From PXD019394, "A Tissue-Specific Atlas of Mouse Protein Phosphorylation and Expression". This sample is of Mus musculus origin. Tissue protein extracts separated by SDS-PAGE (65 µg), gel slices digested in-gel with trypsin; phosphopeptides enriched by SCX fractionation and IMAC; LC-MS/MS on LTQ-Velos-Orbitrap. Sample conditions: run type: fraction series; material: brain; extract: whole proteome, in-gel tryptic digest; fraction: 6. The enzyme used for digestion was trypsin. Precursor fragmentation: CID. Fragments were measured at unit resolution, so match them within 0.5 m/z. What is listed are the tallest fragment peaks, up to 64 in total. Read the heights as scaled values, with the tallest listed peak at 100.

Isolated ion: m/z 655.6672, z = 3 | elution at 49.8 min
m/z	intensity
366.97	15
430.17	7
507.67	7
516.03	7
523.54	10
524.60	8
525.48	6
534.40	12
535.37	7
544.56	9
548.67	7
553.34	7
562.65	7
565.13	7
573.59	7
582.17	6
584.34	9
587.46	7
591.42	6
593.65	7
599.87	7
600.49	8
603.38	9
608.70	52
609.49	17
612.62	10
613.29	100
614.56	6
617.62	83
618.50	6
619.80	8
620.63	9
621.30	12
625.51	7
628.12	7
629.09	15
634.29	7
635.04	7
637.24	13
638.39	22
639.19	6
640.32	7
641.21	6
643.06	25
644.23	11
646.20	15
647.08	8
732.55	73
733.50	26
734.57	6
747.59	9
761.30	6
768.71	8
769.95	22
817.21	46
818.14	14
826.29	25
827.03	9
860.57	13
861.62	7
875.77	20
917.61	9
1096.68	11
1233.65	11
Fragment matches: 366.97 (y6++); 523.54 (y10++); 534.40 (y4+); 544.56 (b10-H2O++); 553.34 (b10++); 582.17 (b11++); 584.34 (y16+++); 587.46 (y11++); 608.70 (b12-H2O++); 617.62 (b12++); 732.55 (y6+); 733.50 (y6+ 13C); 817.21 (y15-H2O++); 826.29 (y15++); 860.57 (y8+); 861.62 (y8+ 13C); 875.77 (y16++); 917.61 (y9+); 1233.65 (b12+)
Candidate sequences: {"TNVLGH(cam)LQQGGAPTPFDR": 0.70, "something unlisted": 0.30}